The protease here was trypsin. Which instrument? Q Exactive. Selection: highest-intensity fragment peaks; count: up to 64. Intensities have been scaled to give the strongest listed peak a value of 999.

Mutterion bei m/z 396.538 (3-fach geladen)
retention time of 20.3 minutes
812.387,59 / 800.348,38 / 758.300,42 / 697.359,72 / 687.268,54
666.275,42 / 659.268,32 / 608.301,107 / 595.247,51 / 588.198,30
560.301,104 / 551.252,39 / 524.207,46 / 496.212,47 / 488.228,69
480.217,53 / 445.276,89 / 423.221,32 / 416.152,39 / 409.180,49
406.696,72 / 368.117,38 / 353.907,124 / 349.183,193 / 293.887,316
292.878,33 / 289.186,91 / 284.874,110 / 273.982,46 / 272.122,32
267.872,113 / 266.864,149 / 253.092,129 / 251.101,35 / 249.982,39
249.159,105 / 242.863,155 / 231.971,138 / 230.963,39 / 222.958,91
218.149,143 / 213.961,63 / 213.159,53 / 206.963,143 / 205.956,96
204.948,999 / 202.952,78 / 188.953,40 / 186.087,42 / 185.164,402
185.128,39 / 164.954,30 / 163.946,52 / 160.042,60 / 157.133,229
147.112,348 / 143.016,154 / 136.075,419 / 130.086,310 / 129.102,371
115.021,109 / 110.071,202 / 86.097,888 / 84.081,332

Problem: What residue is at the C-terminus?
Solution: Lysine [K].

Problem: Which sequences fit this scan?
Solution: VLYDHDGVAAK (confidence 99%)

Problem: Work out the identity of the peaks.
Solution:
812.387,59 y8 / 800.348,38 b7 / 758.300,42 ? / 697.359,72 y7 / 687.268,54 ?
666.275,42 ? / 659.268,32 ? / 608.301,107 ? / 595.247,51 ? / 588.198,30 ?
560.301,104 y6 / 551.252,39 ? / 524.207,46 ? / 496.212,47 ? / 488.228,69 y9^2+
480.217,53 ? / 445.276,89 y5 / 423.221,32 ? / 416.152,39 internal-YDH / 409.180,49 internal-HDGV
406.696,72 y8^2+ / 368.117,38 internal-DHD / 353.907,124 ? / 349.183,193 y7^2+ / 293.887,316 ?
292.878,33 ? / 289.186,91 y3 / 284.874,110 ? / 273.982,46 ? / 272.122,32 internal-DGV
267.872,113 ? / 266.864,149 ? / 253.092,129 internal-DH / 251.101,35 ? / 249.982,39 ?
249.159,105 ? / 242.863,155 ? / 231.971,138 ? / 230.963,39 ? / 222.958,91 ?
218.149,143 y2 / 213.961,63 ? / 213.159,53 b2 / 206.963,143 ? / 205.956,96 ?
204.948,999 ? / 202.952,78 ? / 188.953,40 ? / 186.087,42 ? / 185.164,402 a2
185.128,39 ? / 164.954,30 ? / 163.946,52 ? / 160.042,60 ? / 157.133,229 ?
147.112,348 y1 / 143.016,154 ? / 136.075,419 imm Y / 130.086,310 y1-NH3 / 129.102,371 y1-H2O
115.021,109 ? / 110.071,202 imm H / 86.097,888 imm L/I / 84.081,332 imm K-NH3

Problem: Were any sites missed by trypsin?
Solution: None present.